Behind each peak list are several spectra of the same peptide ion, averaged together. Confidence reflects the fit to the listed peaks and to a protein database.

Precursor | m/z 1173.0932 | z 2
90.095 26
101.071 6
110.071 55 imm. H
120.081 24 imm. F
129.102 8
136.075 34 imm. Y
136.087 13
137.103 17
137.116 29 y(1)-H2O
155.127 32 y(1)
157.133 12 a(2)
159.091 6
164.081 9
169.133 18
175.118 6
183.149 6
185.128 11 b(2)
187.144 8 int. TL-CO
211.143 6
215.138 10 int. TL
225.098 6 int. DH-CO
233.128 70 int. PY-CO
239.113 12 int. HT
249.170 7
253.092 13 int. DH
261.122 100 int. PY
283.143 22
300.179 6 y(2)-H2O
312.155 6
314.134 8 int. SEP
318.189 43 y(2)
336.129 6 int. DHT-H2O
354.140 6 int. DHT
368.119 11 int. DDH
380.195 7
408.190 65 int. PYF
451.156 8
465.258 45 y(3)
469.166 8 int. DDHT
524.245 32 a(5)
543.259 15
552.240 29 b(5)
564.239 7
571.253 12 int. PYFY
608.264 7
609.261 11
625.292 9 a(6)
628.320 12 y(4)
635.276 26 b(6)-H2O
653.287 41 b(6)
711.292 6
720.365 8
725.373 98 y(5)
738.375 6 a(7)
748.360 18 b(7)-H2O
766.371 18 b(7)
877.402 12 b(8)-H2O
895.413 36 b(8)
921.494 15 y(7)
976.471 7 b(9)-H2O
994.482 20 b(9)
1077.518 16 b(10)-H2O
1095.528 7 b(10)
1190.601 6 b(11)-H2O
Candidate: AIDDHTLEVTLSEPVPYFYK[Label:13C(6)15N(2)]
Posterior probability: 0.99
Other contenders: none
Modified residues: a heavy SILAC label on K20
Chemical formula: C103[13C]6H161N21[15N]2O34
Theoretical neutral mass: 2344.1718 Da
Share of listed intensity explained: 82%
Protein: Periplasmic oligopeptide-binding protein OppA (oppA, P23843)
Protein's organism: Escherichia coli

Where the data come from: The biological material was derived from Escherichia coli. Precursors were fragmented using HCD.